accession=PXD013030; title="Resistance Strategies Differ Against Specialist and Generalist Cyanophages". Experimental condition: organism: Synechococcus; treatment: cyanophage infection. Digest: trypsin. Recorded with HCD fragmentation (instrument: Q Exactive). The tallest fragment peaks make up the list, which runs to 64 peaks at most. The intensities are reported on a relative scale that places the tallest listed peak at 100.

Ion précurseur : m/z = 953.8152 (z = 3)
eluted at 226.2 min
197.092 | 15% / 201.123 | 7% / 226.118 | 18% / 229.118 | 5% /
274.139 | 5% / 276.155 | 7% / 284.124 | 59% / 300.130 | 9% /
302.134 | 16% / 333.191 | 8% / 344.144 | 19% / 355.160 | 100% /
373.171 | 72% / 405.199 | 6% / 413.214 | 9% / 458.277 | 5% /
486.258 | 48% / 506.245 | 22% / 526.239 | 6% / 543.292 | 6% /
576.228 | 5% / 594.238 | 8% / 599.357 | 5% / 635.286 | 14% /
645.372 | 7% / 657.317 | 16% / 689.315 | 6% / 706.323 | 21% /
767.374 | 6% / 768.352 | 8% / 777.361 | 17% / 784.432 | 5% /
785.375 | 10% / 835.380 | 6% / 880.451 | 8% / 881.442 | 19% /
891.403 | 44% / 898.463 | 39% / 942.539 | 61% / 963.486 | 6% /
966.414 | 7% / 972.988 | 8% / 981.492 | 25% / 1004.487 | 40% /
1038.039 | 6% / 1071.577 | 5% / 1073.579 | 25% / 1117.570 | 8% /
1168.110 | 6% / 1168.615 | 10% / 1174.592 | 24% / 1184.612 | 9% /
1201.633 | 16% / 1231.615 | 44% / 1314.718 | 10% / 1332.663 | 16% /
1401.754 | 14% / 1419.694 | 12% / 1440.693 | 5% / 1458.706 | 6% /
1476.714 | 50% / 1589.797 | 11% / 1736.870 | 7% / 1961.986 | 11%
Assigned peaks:
197.092  b2-H2O
226.118  internal PQ
274.139  a3
276.155  y2
284.124  b3-H2O
300.130  internal NGQ
302.134  b3
355.160  b4-H2O
373.171  b4
405.199  y3
413.214  internal LNGQ
486.258  b5
506.245  y4
543.292  internal PQFIG
635.286  y5
657.317  b7
706.323  y6
767.374  b8-H2O
768.352  b8-NH3
777.361  y7
785.375  b8
880.451  b9-H2O
881.442  b9-NH3
891.403  y8
898.463  b9
972.988  y19-NH3++
981.492  y19++
1004.487  y9
1038.039  y20++
1117.570  y10
1174.592  y11
1231.615  y12
1332.663  y13
1419.694  y14
1458.706  y15-H2O
1476.714  y15
1589.797  y16
1736.870  y17
1961.986  y19
Leading candidate: (+42.01)-TASALNGQLPQFIGSTGGLLNAAETEEK
Confidence: 0.99
PTMs: acetylation on the N-terminus
Chemical formula: C123H199N33O45
Theoretical neutral mass: 2858.4298 Da
Error: -2.1 ppm
Intensity explained: 76%